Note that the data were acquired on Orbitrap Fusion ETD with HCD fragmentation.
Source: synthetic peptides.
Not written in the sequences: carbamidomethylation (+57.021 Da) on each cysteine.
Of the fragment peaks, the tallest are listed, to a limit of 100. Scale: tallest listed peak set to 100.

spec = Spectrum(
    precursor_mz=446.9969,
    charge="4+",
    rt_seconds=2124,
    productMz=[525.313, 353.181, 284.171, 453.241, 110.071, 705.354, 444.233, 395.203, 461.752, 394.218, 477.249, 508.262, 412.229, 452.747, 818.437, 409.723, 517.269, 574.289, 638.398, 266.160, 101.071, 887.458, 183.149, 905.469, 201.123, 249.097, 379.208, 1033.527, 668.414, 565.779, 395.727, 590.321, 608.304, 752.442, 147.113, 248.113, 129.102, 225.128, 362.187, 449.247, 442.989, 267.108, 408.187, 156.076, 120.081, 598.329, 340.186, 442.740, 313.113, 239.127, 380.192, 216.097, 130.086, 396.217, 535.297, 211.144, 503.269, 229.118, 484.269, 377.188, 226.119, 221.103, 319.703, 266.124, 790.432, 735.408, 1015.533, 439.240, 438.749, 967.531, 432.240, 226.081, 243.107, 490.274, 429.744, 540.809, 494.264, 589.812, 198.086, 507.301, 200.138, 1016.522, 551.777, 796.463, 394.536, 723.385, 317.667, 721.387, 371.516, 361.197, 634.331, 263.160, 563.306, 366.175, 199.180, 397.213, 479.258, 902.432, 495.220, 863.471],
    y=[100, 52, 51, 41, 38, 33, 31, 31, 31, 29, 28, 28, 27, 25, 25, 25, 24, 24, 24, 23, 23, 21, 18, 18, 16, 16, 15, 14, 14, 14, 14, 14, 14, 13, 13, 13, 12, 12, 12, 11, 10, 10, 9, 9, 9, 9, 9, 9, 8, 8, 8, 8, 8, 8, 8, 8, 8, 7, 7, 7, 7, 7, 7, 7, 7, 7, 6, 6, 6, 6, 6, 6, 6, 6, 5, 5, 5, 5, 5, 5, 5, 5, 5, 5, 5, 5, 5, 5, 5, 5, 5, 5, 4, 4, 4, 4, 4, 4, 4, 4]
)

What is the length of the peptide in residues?
15 amino acid residues.

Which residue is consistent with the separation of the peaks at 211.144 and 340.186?
Delta = 129.042; match: glutamate (E) (residue mass 129.043).

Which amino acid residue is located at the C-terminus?
K, that is, lysine.

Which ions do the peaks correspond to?
147.113: y1+ | 284.171: y2+ | 412.229: y3+ | 525.313: y4+ | 263.160: y4++ | 638.398: y5+ | 319.703: y5++ | 752.442: y6+ | 967.531: y8+ | 484.269: y8++ | 540.809: y9++ | 598.329: y10++ | 563.306: y14+++ | 211.144: b2+ | 340.186: b3+ | 477.249: b4+ | 239.127: b4++ | 590.321: b5+ | 705.354: b6+ | 353.181: b6++ | 818.437: b7+ | 409.723: b7++ | 905.469: b8+ | 453.241: b8++ | 1033.527: b9+ | 517.269: b9++ | 574.289: b10++ | 129.102: y1-H2O+ | 130.086: y1-NH3+ | 266.160: y2-H2O+ | 394.218: y3-H2O+ | 395.203: y3-NH3+ | 507.301: y4-H2O+ | 735.408: y6-NH3+ | 863.471: y7-NH3+ | 432.240: y7-NH3++ | 589.812: y10-NH3++ | 887.458: b8-H2O+ | 444.233: b8-H2O++ | 508.262: b9-H2O++ | 565.779: b10-NH3++ | 183.149: a2+ | 449.247: a4+ | 442.740: precursor-NH3++++ | 198.086: int. SQ-H2O | 201.123: int. LS | 216.097: int. SQ | 229.118: int. LD | 243.107: int. QN | 249.097: int. EH-H2O | 266.124: int. QH | 267.108: int. EH | 362.187: int. LEH-H2O | 366.175: int. HLD | 379.208: int. LQH | 380.192: int. LEH | 479.258: int. HLDL | 495.220: int. EHLD | 101.071: imm Q | 110.071: imm H | 442.989: precursor-NH3++++ iso1

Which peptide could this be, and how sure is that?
{"PLEHLDLSQNLLQHK": 0.99}

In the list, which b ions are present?
b2, b3, b4, b5, b6, b7, b8, b9 and b10.

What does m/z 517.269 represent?
What appears at m/z 517.269 is b9++, namely the first 9 residues (PLEHLDLSQ), charge 2+.

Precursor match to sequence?
Since the calculated m/z is 446.9968, the error works out to +0.2 ppm.

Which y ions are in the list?
y1, y2, y3, y4, y5, y6, y8, y9, y10 and y14.